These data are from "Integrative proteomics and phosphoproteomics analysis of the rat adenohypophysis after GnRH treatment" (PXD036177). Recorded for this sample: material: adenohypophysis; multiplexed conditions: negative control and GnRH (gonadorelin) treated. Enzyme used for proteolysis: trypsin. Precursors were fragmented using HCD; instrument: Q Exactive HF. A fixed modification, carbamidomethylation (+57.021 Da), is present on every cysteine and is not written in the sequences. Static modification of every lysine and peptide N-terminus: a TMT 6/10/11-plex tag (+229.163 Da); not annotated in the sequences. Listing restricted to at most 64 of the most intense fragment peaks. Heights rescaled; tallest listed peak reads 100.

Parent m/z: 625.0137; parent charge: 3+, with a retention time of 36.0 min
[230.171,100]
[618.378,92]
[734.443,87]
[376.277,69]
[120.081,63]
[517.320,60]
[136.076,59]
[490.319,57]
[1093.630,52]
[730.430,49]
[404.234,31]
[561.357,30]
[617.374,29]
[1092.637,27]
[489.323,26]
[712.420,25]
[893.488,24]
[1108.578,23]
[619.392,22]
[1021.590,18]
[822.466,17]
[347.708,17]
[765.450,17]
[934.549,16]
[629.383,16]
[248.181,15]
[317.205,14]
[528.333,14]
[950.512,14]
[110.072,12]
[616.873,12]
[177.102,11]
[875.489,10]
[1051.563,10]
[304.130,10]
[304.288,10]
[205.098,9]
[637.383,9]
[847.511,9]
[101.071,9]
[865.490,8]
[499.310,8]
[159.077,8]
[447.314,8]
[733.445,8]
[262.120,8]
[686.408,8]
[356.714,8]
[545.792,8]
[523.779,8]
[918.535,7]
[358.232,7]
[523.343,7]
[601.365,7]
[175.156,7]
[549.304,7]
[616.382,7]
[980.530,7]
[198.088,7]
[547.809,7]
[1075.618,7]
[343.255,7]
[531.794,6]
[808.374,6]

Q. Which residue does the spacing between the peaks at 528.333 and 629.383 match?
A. The gap comes to 101.050. The residue that fits is threonine (T), residue mass 101.048.

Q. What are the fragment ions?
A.
mz,ion
376.277,y1 +K
490.319,y2 +N
561.357,y3 +A
618.378,y4 +G
765.450,y5 +F
822.466,y6 +G
980.530,y8 +GT
343.255,b1 +I
528.333,b3 +GQ
629.383,b4 +T
730.430,b5 +T
893.488,b6 +Y
950.512,b7 +G
1051.563,b8 +T
1108.578,b9 +G
712.420,b5-H2O
875.489,b6-H2O
159.077,internal-GT
177.102,internal-GF-CO
205.098,internal-GF
262.120,internal-GFG
101.071,imm(Q)
120.081,imm(F)
136.076,imm(Y)
230.171,whole tag

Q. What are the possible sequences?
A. IGQTTYGTGFGANK (99%)

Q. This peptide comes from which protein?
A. Interferon-induced, double-stranded RNA-activated protein kinase (Eif2ak2, Q63184), residues 132 to 145.

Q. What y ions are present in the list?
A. y1, y2, y3, y4, y5, y6 and y8.

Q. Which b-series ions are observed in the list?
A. b1, b3, b4, b5, b6, b7, b8 and b9.

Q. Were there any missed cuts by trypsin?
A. Missed cleavages: none.